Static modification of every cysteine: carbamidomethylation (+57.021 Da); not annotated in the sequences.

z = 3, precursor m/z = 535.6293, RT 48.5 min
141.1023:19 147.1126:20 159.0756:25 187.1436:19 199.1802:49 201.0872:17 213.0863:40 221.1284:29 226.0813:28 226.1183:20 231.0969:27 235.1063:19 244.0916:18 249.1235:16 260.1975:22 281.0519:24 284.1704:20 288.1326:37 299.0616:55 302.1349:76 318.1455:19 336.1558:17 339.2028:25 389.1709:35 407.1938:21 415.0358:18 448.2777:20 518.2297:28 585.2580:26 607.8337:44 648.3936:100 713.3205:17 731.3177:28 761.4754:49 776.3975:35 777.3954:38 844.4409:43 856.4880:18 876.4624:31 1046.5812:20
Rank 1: QSISDAELLLSSTIK
Confidence in the match: 0.90
PTMs: none; Elemental formula: C69H121N17O26; Precursor mass error: -0.5 ppm; Share of listed intensity explained: 22%; Bond coverage: 6 of 14; Protein match: Midasin (MDN1, Q12019); Residues: 2802-2816; Precursor neutral mass: 1603.866 Da
Matched peaks: 147.1126 y(1); 260.1975 y(2); 448.2777 y(4); 585.2580 b(6)-NH3; 648.3936 y(6); 731.3177 b(7); 761.4754 y(7)

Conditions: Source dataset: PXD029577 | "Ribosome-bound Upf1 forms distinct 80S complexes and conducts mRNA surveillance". Species: Saccharomyces cerevisiae. Experimental condition: method: Orbitrap Fusion Lumos, C-terminal FLAG tag dataset. Enzymatic digestion was performed using trypsin.